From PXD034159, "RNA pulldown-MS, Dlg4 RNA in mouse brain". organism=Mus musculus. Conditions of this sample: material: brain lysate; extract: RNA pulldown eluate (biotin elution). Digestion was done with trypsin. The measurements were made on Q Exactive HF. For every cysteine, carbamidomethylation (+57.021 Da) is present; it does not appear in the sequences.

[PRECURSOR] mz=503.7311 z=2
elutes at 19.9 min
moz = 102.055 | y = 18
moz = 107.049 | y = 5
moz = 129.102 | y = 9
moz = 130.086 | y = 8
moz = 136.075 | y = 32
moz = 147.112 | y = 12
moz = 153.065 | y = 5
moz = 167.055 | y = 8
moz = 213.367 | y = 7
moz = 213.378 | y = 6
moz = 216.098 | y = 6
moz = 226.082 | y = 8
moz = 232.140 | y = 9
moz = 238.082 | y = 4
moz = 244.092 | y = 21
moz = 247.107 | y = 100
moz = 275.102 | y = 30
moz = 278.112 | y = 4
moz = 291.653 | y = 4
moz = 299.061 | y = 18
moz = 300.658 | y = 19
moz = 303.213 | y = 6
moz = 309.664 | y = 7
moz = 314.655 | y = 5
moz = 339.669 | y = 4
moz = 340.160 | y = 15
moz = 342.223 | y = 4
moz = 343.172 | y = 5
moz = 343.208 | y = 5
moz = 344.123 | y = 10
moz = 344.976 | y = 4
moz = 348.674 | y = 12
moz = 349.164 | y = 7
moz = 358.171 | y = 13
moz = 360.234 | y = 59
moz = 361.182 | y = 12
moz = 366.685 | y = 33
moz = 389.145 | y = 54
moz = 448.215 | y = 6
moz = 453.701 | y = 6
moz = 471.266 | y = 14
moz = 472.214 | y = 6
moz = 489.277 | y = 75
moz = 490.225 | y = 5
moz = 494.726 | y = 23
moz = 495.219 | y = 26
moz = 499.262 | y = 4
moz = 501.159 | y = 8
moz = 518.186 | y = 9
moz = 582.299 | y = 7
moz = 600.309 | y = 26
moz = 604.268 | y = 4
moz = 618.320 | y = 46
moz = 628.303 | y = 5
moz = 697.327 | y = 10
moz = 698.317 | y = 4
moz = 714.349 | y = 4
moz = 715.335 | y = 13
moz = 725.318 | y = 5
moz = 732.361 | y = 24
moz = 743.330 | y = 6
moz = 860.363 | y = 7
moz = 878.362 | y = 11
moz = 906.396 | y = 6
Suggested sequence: [-17.0265]-QYNEEGRK (0.99)
Modifications: cyclisation to pyroglutamate on the N-terminus
Chemical formula: C42H63N13O16
Calculated monoisotopic mass: 1005.4516 Da
Precursor error: -3.9 ppm
Intensity explained: 77%
Backbone bonds with an ion: 7 of 7
Protein: Heterogeneous nuclear ribonucleoprotein U-like protein 1 (Hnrnpul1, Q8VDM6)
Residues: 594-601
Taxon: Mus musculus
Peak annotations:
m/z 102.055: immonium E
m/z 129.102: y(1)-H2O
m/z 130.086: y(1)-NH3
m/z 136.075: immonium Y
m/z 147.112: y(1)
m/z 216.098: internal-NE-CO
m/z 226.082: internal-NE-H2O
m/z 244.092: internal-NE
m/z 247.107: a(2)
m/z 275.102: b(2)
m/z 278.112: internal-YN
m/z 300.658: y(5)-H2O^2
m/z 303.213: y(2)
m/z 309.664: y(5)^2
m/z 342.223: y(3)-H2O
m/z 343.172: internal-EGR
m/z 343.208: y(3)-NH3
m/z 358.171: y(6)-NH3^2
m/z 360.234: y(3)
m/z 366.685: y(6)^2
m/z 389.145: b(3)
m/z 448.215: y(7)^2
m/z 471.266: y(4)-H2O
m/z 472.214: internal-EEGR
m/z 489.277: y(4)
m/z 494.726: prec-H2O^2
m/z 495.219: prec-NH3^2
m/z 501.159: b(4)-NH3
m/z 518.186: b(4)
m/z 600.309: y(5)-H2O
m/z 618.320: y(5)
m/z 714.349: y(6)-H2O
m/z 715.335: y(6)-NH3
m/z 732.361: y(6)